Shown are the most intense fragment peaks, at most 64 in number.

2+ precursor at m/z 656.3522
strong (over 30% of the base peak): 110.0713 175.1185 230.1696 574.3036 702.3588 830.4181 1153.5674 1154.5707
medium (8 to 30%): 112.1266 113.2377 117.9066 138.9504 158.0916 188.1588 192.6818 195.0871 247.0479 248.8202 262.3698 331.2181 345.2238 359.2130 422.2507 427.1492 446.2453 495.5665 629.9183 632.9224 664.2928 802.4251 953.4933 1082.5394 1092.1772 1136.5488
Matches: {"(tmt)-ESQQQHGLR": "near certain"}
Error: +0.3 ppm; Bonds covered: 7 of 8; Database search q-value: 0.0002; Protein match: Signal recognition particle subunit SRP68 (SRP68, Q9UHB9); Protein positions: 68-76; Organism: Homo sapiens
Assignments: y1 (175.1185), y3 (345.2238), y8 (953.4933), b1 (359.2130), b2 (446.2453), b3 (574.3036), b4 (702.3588), b5 (830.4181), y1-NH3 (158.0916), a1 (331.2181), a5 (802.4251), HG internal (195.0871), imm(H) (110.0713), whole tag (230.1696)

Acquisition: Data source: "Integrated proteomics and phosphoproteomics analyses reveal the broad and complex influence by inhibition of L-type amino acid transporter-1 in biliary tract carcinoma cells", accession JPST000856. Species: Homo sapiens. Conditions of this sample: strain: KKU-213; material: biliary tract cancer cells; extract: whole proteome. Proteolytic enzyme: trypsin. Data were collected on Q Exactive.